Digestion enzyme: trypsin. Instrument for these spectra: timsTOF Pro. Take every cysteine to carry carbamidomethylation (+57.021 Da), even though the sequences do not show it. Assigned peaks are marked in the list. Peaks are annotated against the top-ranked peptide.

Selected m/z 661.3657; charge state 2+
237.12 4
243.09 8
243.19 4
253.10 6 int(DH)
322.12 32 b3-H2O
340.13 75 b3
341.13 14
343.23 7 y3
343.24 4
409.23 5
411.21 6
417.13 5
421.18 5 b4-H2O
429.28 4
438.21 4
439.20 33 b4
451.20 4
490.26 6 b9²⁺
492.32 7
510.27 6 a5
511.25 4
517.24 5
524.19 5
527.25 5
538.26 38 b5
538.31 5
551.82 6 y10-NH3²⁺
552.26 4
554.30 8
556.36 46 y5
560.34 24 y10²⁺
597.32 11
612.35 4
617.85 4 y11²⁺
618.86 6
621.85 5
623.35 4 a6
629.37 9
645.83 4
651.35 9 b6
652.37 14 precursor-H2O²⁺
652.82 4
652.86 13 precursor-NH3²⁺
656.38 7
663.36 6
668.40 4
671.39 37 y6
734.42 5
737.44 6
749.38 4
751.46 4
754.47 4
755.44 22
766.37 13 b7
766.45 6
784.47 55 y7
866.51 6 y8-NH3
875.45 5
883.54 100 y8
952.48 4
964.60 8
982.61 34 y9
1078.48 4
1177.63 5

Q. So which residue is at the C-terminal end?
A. Lysine, K.

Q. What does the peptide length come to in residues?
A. 12 residues long.

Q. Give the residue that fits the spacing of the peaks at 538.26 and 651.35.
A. The interval measures 113.09 and matches leucine or isoleucine (L/I), residue mass 113.08.

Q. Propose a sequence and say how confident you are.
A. SDHVVLN(+0.98)GRPVK - 99%

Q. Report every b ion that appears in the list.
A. b3, b4, b5, b6, b7 and b9.

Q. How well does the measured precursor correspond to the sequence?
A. Referenced to the computed m/z of 661.3648, the error is +1.4 ppm.

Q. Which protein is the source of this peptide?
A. Eukaryotic translation initiation factor 5A (EDS130_LOCUS34320, A0A815ITX7, Adineta ricciae), residues 36 to 47.